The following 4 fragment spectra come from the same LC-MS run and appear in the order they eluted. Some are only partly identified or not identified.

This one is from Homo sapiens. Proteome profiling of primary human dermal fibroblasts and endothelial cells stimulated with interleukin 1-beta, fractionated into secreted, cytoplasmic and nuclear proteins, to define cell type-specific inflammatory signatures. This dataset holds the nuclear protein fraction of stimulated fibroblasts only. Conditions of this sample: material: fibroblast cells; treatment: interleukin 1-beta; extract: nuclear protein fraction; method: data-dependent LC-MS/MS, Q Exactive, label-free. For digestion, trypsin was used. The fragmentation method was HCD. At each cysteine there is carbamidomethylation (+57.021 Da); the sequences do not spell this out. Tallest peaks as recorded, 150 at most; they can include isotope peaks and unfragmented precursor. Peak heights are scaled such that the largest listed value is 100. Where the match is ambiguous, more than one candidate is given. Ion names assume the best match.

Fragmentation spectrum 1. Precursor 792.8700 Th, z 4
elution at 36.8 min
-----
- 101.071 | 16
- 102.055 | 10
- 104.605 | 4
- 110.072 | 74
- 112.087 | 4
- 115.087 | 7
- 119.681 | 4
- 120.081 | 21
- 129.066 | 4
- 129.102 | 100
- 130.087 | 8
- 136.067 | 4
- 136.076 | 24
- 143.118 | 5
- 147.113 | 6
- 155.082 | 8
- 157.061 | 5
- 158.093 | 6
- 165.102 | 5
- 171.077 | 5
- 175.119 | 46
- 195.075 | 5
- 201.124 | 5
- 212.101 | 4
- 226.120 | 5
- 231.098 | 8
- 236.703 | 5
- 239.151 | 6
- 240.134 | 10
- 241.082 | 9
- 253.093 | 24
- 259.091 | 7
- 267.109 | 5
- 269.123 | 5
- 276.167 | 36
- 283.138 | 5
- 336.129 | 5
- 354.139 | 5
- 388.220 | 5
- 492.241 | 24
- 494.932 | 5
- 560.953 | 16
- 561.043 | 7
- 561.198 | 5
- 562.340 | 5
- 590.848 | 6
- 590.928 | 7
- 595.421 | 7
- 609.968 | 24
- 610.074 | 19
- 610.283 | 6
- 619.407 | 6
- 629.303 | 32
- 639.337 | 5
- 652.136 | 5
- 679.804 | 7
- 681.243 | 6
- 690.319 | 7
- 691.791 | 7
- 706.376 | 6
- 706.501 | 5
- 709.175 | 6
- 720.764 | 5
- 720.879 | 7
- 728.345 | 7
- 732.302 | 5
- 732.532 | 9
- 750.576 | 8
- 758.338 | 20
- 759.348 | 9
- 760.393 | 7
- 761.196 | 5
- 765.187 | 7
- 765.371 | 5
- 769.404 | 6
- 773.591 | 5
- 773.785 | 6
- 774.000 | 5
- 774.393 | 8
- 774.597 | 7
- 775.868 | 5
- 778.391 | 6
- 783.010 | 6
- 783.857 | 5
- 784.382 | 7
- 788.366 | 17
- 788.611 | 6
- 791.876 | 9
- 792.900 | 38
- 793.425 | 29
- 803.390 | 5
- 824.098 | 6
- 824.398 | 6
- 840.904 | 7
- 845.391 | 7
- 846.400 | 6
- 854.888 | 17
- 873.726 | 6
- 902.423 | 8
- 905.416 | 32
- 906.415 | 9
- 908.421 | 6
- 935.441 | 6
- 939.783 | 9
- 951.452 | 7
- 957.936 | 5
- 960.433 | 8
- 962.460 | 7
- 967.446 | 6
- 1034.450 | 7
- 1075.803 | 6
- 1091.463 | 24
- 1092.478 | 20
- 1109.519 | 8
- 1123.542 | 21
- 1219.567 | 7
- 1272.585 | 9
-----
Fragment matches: {"175.12": "y1 +R", "276.17": "y2 +T", "492.24": "y4 +SE", "629.30": "y5 +H", "758.34": "y6 +E", "905.42": "y7 +F", "1034.45": "y8 +E", "1091.46": "y9 +G", "1219.57": "y10 +K", "610.28": "y10++", "778.39": "y20+++", "728.35": "y25++++", "259.09": "b2 +EE", "158.09": "y1-NH3", "824.40": "y14-H2O++", "908.42": "y16-H2O++", "241.08": "b2-H2O", "681.24": "b6-H2O", "845.39": "b15-H2O++", "902.42": "b16-NH3++", "1123.54": "b20-H2O++", "102.06": "a1", "231.10": "a2", "788.37": "precursor-H2O++++", "788.61": "precursor-NH3++++", "253.09": "HD internal", "267.11": "EH internal", "336.13": "THD-H2O internal", "354.14": "THD internal", "110.07": "H immonium", "112.09": "R-NH3 immonium", "120.08": "F immonium", "759.35": "y6 M+1", "906.42": "y7 M+1"}
Sequence: EESTHDHTIERPAFGIQ(+0.98)KGEFEHSETR, 0.75; or EESTHDHTIERPAFGIQKGEFEHSETR via the M+1 peak, 0.15
Neutral mass: 3167.451 Da

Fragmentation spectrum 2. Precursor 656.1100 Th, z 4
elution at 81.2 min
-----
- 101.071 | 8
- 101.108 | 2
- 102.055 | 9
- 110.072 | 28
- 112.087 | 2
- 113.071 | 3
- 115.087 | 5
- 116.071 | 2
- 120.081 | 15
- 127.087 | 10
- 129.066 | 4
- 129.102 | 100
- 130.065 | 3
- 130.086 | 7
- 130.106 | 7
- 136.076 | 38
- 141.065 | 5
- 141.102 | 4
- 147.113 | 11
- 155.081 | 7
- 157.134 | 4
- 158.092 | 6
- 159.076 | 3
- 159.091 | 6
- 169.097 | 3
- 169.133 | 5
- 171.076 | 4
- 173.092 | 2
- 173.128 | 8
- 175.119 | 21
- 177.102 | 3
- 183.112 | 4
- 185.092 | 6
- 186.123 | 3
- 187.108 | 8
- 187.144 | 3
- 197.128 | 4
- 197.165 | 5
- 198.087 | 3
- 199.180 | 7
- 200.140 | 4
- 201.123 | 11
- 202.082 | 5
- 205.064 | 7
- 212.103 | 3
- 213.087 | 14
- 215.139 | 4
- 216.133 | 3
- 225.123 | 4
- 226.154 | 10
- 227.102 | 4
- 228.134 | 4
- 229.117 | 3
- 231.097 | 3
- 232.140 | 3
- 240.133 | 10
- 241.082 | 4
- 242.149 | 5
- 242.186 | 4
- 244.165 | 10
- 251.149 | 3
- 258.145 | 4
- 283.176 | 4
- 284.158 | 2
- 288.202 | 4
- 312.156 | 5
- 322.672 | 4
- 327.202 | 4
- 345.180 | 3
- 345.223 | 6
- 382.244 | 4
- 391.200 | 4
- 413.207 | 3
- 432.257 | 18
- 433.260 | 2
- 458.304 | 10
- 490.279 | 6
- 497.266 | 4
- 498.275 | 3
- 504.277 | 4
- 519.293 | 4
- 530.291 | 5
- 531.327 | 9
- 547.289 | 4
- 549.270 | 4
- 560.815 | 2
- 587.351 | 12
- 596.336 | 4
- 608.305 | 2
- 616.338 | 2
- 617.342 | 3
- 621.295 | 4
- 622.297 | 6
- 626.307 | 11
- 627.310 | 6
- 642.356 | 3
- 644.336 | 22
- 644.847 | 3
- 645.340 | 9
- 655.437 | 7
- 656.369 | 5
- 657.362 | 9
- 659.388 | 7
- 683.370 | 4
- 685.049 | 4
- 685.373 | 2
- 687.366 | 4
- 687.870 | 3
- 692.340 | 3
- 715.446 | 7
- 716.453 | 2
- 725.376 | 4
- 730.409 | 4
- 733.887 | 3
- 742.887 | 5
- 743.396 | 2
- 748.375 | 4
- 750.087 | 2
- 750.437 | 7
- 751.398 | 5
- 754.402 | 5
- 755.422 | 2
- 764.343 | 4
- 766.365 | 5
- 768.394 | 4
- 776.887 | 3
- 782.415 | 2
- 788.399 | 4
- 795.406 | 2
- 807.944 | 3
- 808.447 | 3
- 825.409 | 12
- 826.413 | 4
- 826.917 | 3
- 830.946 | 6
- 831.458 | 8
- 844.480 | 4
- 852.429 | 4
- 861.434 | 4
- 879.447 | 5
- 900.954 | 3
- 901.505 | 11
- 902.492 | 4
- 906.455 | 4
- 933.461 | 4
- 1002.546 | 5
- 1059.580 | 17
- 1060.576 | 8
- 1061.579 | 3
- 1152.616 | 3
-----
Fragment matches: {"175.12": "y1 +R", "288.20": "y2 +L", "345.22": "y3 +G", "458.30": "y4 +L", "587.35": "y5 +E", "715.45": "y6 +K", "844.48": "y7 +E", "901.51": "y8 +G", "1002.55": "y9 +T", "1059.58": "y10 +G", "530.29": "y10++", "687.37": "y13++ +SNI", "751.40": "y14++ +Q", "807.94": "y15++ +L", "242.19": "b2 +KL", "504.28": "b8++", "560.82": "b9++ +L", "725.38": "b12++ +QSN", "158.09": "y1-NH3", "742.89": "y14-NH3++", "616.34": "b10-NH3++", "101.11": "a1", "101.07": "Q immonium", "102.06": "E immonium", "110.07": "H immonium", "112.09": "R-NH3 immonium", "687.87": "y13++ M+1", "716.45": "y6 M+1", "808.45": "y15++ M+1", "1060.58": "y10 M+1", "1061.58": "y10 M+2"}
Sequence: KLEEKEHLLQSNIGTGEKELGLR, 0.99
Matched intensity: 22%
Neutral mass: 2620.411 Da
Order taken from the database: K1-L2, E3-L8, S11-N12

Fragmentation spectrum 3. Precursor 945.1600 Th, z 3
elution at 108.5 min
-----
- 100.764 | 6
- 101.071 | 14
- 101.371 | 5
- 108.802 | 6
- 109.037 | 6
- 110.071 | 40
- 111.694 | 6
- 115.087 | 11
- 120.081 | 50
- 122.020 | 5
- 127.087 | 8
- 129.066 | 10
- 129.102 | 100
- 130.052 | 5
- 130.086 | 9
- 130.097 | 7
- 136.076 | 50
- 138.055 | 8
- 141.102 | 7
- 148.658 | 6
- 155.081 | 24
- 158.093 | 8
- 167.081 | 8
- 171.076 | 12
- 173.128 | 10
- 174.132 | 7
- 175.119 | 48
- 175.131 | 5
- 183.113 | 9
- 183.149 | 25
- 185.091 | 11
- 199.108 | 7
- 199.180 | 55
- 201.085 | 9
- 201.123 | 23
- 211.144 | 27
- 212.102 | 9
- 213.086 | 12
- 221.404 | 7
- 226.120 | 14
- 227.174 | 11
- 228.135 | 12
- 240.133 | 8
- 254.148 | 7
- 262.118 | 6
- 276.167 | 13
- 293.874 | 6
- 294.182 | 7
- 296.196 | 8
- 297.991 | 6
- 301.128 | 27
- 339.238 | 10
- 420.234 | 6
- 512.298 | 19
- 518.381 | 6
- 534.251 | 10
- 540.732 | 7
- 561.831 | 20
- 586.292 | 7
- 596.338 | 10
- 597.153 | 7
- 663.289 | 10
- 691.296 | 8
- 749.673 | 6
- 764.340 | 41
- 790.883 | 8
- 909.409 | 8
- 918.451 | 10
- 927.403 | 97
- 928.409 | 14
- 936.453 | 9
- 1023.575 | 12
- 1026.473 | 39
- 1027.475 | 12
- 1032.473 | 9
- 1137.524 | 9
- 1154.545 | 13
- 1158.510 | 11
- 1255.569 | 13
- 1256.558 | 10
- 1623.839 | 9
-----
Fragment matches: {"175.12": "y1 +R", "276.17": "y2 +T", "534.25": "y4 +EE", "663.29": "y5 +E", "764.34": "y6 +T", "927.40": "y7 +Y", "1026.47": "y8 +V", "1154.55": "y9 +Q", "1255.57": "y10 +T", "227.17": "b2 +LL", "158.09": "y1-NH3", "909.41": "y7-H2O", "199.18": "a2", "339.24": "PLK internal", "596.34": "PLKGAE internal", "101.07": "Q immonium", "136.08": "Y immonium", "928.41": "y7 M+1", "1027.48": "y8 M+1"}
Sequence: LLPLKGAEKAEVVETTQVYTEEETR, 0.90
Matched intensity: 38%
Neutral mass: 2832.458 Da
Order taken from the database: P3-T15

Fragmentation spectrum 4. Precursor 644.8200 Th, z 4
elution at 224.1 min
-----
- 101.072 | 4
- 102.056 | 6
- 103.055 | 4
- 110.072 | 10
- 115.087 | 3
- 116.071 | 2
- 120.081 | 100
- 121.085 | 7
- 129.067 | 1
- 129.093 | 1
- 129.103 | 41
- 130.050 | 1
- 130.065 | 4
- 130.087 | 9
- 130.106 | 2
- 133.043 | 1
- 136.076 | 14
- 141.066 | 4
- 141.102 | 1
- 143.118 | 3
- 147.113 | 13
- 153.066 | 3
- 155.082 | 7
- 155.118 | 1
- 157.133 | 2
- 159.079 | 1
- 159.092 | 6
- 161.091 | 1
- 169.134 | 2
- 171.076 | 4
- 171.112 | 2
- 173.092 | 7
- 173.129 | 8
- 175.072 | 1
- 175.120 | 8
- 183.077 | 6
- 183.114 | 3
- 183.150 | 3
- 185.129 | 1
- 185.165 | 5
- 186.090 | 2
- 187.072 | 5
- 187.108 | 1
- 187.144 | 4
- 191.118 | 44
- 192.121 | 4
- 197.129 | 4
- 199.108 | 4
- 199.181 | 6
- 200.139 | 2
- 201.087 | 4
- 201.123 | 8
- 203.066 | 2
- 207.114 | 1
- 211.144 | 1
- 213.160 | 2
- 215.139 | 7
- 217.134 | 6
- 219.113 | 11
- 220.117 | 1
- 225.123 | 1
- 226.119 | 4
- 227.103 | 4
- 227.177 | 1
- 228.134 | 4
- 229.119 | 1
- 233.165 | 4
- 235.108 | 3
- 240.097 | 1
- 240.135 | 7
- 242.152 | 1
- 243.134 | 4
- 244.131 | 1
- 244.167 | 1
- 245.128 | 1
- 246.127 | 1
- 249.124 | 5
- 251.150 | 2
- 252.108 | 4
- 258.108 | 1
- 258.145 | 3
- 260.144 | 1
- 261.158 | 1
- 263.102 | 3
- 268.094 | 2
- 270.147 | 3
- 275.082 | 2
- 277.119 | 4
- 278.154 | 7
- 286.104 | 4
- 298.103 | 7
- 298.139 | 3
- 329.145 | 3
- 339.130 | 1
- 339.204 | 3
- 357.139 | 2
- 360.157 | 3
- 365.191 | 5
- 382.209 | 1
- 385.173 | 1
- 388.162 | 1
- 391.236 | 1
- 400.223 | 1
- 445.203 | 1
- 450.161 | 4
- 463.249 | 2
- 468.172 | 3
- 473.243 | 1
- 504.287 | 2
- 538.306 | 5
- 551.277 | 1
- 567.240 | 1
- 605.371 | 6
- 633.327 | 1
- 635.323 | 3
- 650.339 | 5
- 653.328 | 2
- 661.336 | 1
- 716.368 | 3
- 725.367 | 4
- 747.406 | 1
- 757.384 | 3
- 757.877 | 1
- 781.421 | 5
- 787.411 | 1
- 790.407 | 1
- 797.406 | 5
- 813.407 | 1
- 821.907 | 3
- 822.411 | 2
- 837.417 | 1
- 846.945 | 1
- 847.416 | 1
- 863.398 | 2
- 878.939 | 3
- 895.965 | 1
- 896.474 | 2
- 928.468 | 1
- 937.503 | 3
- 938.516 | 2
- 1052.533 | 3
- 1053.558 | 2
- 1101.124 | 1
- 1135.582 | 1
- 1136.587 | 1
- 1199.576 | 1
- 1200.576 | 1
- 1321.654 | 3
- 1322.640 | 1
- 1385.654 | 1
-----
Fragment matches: {"147.11": "y1 +K", "278.15": "y2 +M", "391.24": "y3 +L", "538.31": "y4 +F", "653.33": "y5 +D", "781.42": "y6 +K", "937.50": "y8 +GV", "1052.53": "y9 +D", "1199.58": "y10 +M(+15.99)", "1385.65": "y11 +W", "757.38": "y12++ +K", "821.91": "y13++ +E", "219.11": "b2 +AF", "129.10": "y1-H2O", "130.09": "y1-NH3", "260.14": "y2-H2O", "635.32": "y5-H2O", "382.21": "y6-H2O++", "1135.58": "y10-CH4SO", "1321.65": "y11-CH4SO", "191.12": "a2", "102.06": "E immonium", "120.08": "F immonium", "159.09": "W immonium", "121.09": "F immonium M+1", "192.12": "a2 M+1", "220.12": "b2 M+1", "822.41": "y13++ M+1", "1136.59": "y10-CH4SO M+1", "1200.58": "y10 M+1"}
Sequence: AFEADSTVIEKWM(+15.99)DGVKDFLMK, 0.90
Matched intensity: 46%
Neutral mass: 2575.251 Da
Order taken from the database: A1-F2, E3-I9, G15-V16